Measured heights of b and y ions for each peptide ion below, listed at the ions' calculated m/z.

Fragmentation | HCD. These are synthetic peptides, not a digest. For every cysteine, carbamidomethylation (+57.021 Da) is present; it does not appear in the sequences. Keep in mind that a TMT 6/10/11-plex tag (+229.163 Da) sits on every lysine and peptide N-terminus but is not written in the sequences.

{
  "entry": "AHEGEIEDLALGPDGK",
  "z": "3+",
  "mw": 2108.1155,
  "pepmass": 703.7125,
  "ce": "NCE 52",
  "ms2": {"219.637": [0.290, "b2^2"], "284.158": [0.420, "b3^2"], "301.207": [0.610, "b1"], "312.669": [1.000, "b4^2"], "323.192": [0.030, "y4^2"], "376.276": [0.130, "y1"], "377.190": [0.990, "b5^2"], "433.297": [0.700, "y2"], "433.732": [0.080, "b6^2"], "438.266": [0.920, "b2"], "498.253": [0.050, "b7^2"], "548.324": [0.350, "y3"], "555.767": [0.060, "b8^2"], "567.309": [0.360, "b3"], "624.330": [0.340, "b4"], "645.377": [0.120, "y4"], "702.398": [0.140, "y5"], "753.373": [0.690, "b5"], "815.482": [0.010, "y6"], "866.457": [0.050, "b6"], "995.500": [0.030, "b7"], "1110.526": [0.090, "b8"]}
}

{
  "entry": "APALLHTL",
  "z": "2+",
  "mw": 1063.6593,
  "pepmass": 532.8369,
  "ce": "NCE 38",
  "ms2": {"132.102": [0.020, "y1"], "233.150": [0.130, "y2"], "301.207": [0.450, "b1"], "370.208": [0.170, "y3"], "398.260": [0.020, "b2"], "416.766": [0.210, "b6^2"], "467.290": [0.230, "b7^2"], "469.297": [0.350, "b3"], "582.381": [1.000, "b4"], "695.465": [0.930, "b5"], "832.524": [0.010, "b6"]}
}

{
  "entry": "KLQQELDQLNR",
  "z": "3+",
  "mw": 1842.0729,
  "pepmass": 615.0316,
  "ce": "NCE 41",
  "ms2": {"175.119": [0.480, "y1"], "289.162": [0.090, "y2"], "294.218": [0.310, "b1^2"], "350.760": [0.230, "b2^2"], "402.246": [0.080, "y3"], "414.789": [0.440, "b3^2"], "478.818": [0.300, "b4^2"], "530.305": [1.000, "y4"], "543.340": [0.680, "b5^2"], "587.428": [0.150, "b1"], "599.882": [0.180, "b6^2"], "645.331": [0.170, "y5"], "657.395": [0.990, "b7^2"], "700.512": [0.040, "b2"], "721.424": [0.230, "b8^2"], "758.416": [0.220, "y6"], "777.966": [0.020, "b9^2"], "828.571": [0.060, "b3"], "834.988": [0.140, "b10^2"], "887.458": [0.150, "y7"], "956.629": [0.020, "b4"], "1015.517": [0.130, "y8"], "1085.672": [0.040, "b5"], "1143.575": [0.100, "y9"], "1256.659": [0.180, "y10"], "1313.783": [0.040, "b7"]}
}

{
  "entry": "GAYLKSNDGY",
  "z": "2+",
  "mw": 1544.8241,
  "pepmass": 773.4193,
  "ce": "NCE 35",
  "ms2": {"287.192": [0.100, "b1"], "358.229": [0.120, "b2"], "496.321": [0.160, "b5^2"], "521.292": [0.160, "b3"], "539.837": [0.050, "b6^2"], "596.858": [0.130, "b7^2"], "634.376": [0.120, "b4"], "654.372": [1.000, "b8^2"], "682.882": [0.120, "b9^2"], "912.462": [0.080, "y6"], "1025.547": [0.050, "y7"], "1188.610": [0.030, "y8"]}
}

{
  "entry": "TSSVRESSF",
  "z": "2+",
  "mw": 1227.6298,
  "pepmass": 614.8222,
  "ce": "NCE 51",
  "ms2": {"166.086": [0.320, "y1"], "253.118": [0.120, "y2"], "331.218": [0.240, "b1"], "380.729": [0.040, "b5^2"], "418.250": [0.360, "b2"], "488.767": [0.010, "b7^2"], "505.282": [1.000, "b3"], "604.350": [0.220, "b4"], "625.294": [0.040, "y5"], "724.362": [0.020, "y6"], "811.394": [0.030, "y7"], "898.427": [0.040, "y8"]}
}